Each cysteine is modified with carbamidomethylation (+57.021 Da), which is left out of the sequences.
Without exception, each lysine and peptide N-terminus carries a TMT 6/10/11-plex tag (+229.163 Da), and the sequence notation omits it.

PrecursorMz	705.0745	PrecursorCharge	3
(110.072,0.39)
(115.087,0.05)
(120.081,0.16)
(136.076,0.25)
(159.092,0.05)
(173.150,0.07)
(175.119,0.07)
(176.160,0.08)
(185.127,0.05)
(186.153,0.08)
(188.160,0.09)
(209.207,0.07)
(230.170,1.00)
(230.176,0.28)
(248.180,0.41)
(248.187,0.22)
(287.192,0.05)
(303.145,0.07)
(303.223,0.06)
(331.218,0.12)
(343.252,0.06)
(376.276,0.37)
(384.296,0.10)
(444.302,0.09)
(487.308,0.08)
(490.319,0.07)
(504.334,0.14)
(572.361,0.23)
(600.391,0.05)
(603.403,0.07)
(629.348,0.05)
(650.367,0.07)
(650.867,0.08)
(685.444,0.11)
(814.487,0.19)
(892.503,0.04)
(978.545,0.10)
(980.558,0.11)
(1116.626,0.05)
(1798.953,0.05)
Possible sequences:
- TLQLEYRFETVQK (0.99)
Calculated mass: 2112.1985 Da
Intensity explained: 56%
Backbone bonds with an ion: 9 of 12
From protein: Copine-1 (CPNE1, Q99829)
Position in protein: 61-73
Observed mass: 2112.202 Da
Assignments:
(110.072,0.39) (none)
(115.087,0.05) (none)
(120.081,0.16) (imm F)
(136.076,0.25) (imm Y)
(159.092,0.05) (none)
(173.150,0.07) (none)
(175.119,0.07) (none)
(176.160,0.08) (none)
(185.127,0.05) (none)
(186.153,0.08) (none)
(188.160,0.09) (none)
(209.207,0.07) (none)
(230.170,1.00) (tag ion)
(230.176,0.28) (none)
(248.180,0.41) (none)
(248.187,0.22) (none)
(287.192,0.05) (none)
(303.145,0.07) (none)
(303.223,0.06) (a1)
(331.218,0.12) (b1)
(343.252,0.06) (none)
(376.276,0.37) (y1)
(384.296,0.10) (none)
(444.302,0.09) (b2)
(487.308,0.08) (y2-NH3)
(490.319,0.07) (none)
(504.334,0.14) (y2)
(572.361,0.23) (b3)
(600.391,0.05) (none)
(603.403,0.07) (y3)
(629.348,0.05) (none)
(650.367,0.07) (y8²⁺)
(650.867,0.08) (y8²⁺+i)
(685.444,0.11) (b4)
(814.487,0.19) (b5)
(892.503,0.04) (none)
(978.545,0.10) (none)
(980.558,0.11) (y6)
(1116.626,0.05) (b7-NH3)
(1798.953,0.05) (none)

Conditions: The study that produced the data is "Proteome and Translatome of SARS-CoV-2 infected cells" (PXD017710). In terms of species, the sample is from Homo sapiens. Sample details: run type: fraction series; material: cells; fraction: 6. Protease: trypsin. Precursors were fragmented using HCD; instrument: Q Exactive HF.